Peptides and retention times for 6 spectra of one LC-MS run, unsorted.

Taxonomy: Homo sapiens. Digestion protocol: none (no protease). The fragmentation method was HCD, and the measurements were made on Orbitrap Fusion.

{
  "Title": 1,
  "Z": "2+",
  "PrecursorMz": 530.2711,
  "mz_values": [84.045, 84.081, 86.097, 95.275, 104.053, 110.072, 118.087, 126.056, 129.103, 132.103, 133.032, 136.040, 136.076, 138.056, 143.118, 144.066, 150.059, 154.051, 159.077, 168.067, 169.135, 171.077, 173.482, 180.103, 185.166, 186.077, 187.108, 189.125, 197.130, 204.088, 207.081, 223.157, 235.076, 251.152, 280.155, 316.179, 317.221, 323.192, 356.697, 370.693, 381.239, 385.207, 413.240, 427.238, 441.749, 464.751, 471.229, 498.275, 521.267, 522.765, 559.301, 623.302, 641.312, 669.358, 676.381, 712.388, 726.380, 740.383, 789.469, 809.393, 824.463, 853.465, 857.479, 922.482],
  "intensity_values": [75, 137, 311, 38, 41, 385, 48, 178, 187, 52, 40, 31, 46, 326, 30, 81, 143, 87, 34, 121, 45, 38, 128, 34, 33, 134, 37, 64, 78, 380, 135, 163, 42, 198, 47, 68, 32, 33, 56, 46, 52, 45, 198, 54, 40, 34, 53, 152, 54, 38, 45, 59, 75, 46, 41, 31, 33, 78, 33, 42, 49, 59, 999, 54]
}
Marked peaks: 150.059 = y1 +M | 207.081 = y2 +G | 809.393 = y7 | 922.482 = y8 +L | 251.152 = b2 +HL | 641.312 = b5 +M[Oxidation]KD | 740.383 = b6 +V | 370.693 = b6^2+ | 853.465 = b7 +L | 427.238 = b7^2+ | 623.302 = b5-H2O | 676.381 = b6-CH4SO | 789.469 = b7-CH4SO | 223.157 = a2 | 712.388 = a6 | 498.275 = prec-CH4SO^2+ | 521.267 = prec-H2O^2+ | 84.081 = imm. K-NH3 | 86.097 = imm. L/I | 104.053 = imm. M | 110.072 = imm. H
Best match: HLM[Oxidation]KDVLGM, probability 99%
RT: 45.3 min

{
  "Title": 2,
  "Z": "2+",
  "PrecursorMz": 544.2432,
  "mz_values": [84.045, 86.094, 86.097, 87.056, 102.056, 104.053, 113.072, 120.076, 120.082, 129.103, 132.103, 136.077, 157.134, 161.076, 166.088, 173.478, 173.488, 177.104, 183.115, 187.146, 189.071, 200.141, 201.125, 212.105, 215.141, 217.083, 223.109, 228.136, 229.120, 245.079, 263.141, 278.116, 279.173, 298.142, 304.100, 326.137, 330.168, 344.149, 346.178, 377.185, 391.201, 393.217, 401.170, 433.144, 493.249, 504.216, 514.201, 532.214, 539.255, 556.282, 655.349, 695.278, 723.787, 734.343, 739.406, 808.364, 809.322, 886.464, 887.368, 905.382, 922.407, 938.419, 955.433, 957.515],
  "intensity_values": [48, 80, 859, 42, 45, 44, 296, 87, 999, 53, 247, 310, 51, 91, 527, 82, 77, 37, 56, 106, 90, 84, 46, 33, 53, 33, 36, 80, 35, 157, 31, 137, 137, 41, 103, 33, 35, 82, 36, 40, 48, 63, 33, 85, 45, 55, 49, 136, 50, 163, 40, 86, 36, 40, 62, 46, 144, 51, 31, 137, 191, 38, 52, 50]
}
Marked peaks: 166.088 = y1 +F | 279.173 = y2 +L | 393.217 = y3 +N | 556.282 = y4 +Y | 655.349 = y5 +V | 189.071 = b2 +GM | 304.100 = b3 +D | 433.144 = b4 +E | 532.214 = b5 +V | 695.278 = b6 +Y | 809.322 = b7 +N | 922.407 = b8 +L | 539.255 = y4-NH3 | 514.201 = b5-H2O | 905.382 = b8-NH3 | 161.076 = a2 | 504.216 = a5 | 200.141 = internal NL-CO | 201.125 = internal EV-CO | 217.083 = internal DE-CO | 228.136 = internal NL | 229.120 = internal EV | 245.079 = internal DE | 263.141 = internal VY | 278.116 = internal YN | 326.137 = internal DEV-H2O | 344.149 = internal DEV | 377.185 = internal VYN | 391.201 = internal YNL | 84.045 = imm. E-H2O | 86.097 = imm. L/I | 87.056 = imm. N | 102.056 = imm. E | 104.053 = imm. M | 120.082 = imm. F | 136.077 = imm. Y
Best match: GMDEVYNLF, probability 99%
RT: 102.8 min

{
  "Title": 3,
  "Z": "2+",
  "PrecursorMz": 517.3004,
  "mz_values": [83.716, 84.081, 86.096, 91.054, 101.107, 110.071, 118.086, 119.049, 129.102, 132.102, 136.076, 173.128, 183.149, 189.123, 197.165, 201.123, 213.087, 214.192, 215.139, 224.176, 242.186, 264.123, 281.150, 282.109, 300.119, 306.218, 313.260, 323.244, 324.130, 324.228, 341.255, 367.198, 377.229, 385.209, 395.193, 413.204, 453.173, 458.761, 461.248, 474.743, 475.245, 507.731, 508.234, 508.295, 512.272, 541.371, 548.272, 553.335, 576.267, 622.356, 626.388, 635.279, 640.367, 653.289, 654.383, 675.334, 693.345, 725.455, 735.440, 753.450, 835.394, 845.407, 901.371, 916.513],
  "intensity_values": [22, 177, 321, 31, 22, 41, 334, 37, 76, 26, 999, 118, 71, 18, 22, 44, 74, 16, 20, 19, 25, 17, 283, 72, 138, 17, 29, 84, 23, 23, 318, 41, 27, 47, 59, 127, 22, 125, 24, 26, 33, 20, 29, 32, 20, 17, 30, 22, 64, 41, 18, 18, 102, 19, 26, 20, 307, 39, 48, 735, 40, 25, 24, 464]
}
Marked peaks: 118.086 = y1 +V | 281.150 = y2 +Y | 693.345 = y6 | 242.186 = b2 +KL | 341.255 = b3 +V | 553.335 = b5 +PD | 640.367 = b6 +S | 753.450 = b7 +L | 377.229 = b7^2+ | 916.513 = b8 +Y | 458.761 = b8^2+ | 675.334 = y6-H2O | 224.176 = b2-H2O | 323.244 = b3-H2O | 324.228 = b3-NH3 | 622.356 = b6-H2O | 735.440 = b7-H2O | 101.107 = a1 | 214.192 = a2 | 313.260 = a3 | 725.455 = a7 | 508.295 = prec-H2O^2+ | 173.128 = internal SL-CO | 201.123 = internal SL | 213.087 = internal PD | 282.109 = internal PDS-H2O | 300.119 = internal PDS | 413.204 = internal PDSL | 576.267 = internal PDSLY | 84.081 = imm. K-NH3 | 86.096 = imm. L/I | 136.076 = imm. Y
Best match: KLVPDSLYV, probability 99%
RT: 70.0 min

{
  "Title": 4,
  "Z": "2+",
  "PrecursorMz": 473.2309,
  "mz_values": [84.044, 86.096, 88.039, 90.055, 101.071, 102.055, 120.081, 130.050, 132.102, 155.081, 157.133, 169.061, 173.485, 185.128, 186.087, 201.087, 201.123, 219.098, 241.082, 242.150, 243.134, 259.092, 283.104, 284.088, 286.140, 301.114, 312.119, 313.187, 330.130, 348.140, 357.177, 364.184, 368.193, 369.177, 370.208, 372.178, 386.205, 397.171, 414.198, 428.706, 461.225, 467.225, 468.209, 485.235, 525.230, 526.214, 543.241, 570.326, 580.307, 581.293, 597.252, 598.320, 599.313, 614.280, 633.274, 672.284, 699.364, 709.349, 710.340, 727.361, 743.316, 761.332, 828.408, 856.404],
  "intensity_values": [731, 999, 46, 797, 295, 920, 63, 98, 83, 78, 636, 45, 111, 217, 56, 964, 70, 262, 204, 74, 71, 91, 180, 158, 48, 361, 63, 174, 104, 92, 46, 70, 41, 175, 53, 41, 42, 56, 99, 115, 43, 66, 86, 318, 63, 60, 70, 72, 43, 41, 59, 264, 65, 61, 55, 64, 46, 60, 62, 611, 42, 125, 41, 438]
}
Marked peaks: 90.055 = y1 +A | 219.098 = y2 +E | 348.140 = y3 +E | 461.225 = y4 +I | 633.274 = y6 +GD | 761.332 = y7 +Q | 185.128 = b2 +AI | 313.187 = b3 +Q | 370.208 = b4 +G | 485.235 = b5 +D | 598.320 = b6 +I | 727.361 = b7 +E | 856.404 = b8 +E | 201.087 = y2-H2O | 330.130 = y3-H2O | 743.316 = y7-H2O | 467.225 = b5-H2O | 468.209 = b5-NH3 | 580.307 = b6-H2O | 581.293 = b6-NH3 | 709.349 = b7-H2O | 710.340 = b7-NH3 | 157.133 = a2 | 570.326 = a6 | 699.364 = a7 | 828.408 = a8 | 186.087 = internal QG | 241.082 = internal EE-H2O | 242.150 = internal IQ | 243.134 = internal IE | 259.092 = internal EE | 286.140 = internal GDI | 301.114 = internal QGD | 372.178 = internal IEE | 414.198 = internal IQGD | 84.044 = imm. E-H2O | 86.096 = imm. L/I | 88.039 = imm. D | 101.071 = imm. Q | 102.055 = imm. E
Best match: AIQGDIEEA, probability 99%
RT: 45.3 min

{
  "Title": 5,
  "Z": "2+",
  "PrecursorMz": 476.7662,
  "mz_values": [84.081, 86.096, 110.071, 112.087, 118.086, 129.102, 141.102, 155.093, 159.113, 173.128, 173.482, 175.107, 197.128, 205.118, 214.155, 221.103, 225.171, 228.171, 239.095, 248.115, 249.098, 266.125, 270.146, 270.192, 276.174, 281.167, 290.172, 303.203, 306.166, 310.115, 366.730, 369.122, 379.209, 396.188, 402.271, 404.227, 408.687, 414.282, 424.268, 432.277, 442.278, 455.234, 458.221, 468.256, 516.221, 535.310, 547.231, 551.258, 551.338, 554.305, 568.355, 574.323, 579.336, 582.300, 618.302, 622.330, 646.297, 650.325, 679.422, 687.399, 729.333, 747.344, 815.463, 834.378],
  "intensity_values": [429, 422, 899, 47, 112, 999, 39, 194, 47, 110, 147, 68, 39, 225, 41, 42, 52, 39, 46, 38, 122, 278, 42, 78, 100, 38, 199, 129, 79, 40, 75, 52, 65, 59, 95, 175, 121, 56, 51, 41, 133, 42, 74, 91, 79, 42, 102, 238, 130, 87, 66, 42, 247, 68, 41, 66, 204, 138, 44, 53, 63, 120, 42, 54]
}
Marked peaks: 118.086 = y1 +V | 175.107 = y2 +G | 303.203 = y3 +K | 402.271 = y4 +V | 574.323 = y6 +GD | 687.399 = y7 +I | 815.463 = y8 +Q | 266.125 = b2 +HQ | 379.209 = b3 +I | 551.258 = b5 +GD | 650.325 = b6 +V | 248.115 = b2-H2O | 249.098 = b2-NH3 | 622.330 = a6 | 468.256 = prec-NH3^2+ | 84.081 = imm. K-NH3 | 86.096 = imm. L/I | 110.071 = imm. H
Best match: HQIGDVKGV, probability 99%
RT: 27.8 min

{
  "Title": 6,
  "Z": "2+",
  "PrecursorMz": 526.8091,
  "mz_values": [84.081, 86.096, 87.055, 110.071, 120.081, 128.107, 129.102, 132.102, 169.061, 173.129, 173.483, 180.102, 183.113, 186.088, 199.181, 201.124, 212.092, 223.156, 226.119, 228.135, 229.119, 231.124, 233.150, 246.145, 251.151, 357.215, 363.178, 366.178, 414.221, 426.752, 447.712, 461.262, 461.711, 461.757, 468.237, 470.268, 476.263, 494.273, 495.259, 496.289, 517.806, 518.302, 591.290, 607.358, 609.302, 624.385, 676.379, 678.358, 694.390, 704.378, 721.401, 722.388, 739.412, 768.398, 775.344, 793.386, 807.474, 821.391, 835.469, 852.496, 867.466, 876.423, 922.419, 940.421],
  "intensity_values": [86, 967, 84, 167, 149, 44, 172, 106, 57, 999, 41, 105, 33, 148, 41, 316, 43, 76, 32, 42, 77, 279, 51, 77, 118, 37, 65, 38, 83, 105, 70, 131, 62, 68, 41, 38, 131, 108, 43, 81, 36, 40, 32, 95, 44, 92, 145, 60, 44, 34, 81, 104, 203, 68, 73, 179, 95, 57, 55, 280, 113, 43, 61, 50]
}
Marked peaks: 132.102 = y1 +L | 246.145 = y2 +N | 496.289 = y4 +HL | 624.385 = y5 +K | 739.412 = y6 +D | 852.496 = y7 +I | 426.752 = y7^2+ | 201.124 = b2 +SL | 694.390 = b6 | 807.474 = b7 +L | 461.262 = b8^2+ +N | 228.135 = y2-H2O | 229.119 = y2-NH3 | 607.358 = y5-NH3 | 721.401 = y6-H2O | 722.388 = y6-NH3 | 835.469 = y7-NH3 | 183.113 = b2-H2O | 676.379 = b6-H2O | 173.129 = a2 | 517.806 = prec-H2O^2+ | 223.156 = internal HL-CO | 251.151 = internal HL | 357.215 = internal IDK | 494.273 = internal IDKH | 84.081 = imm. K-NH3 | 86.096 = imm. L/I | 87.055 = imm. N | 110.071 = imm. H
Best match: SLIDKHLNL, probability 99%
RT: 55.9 min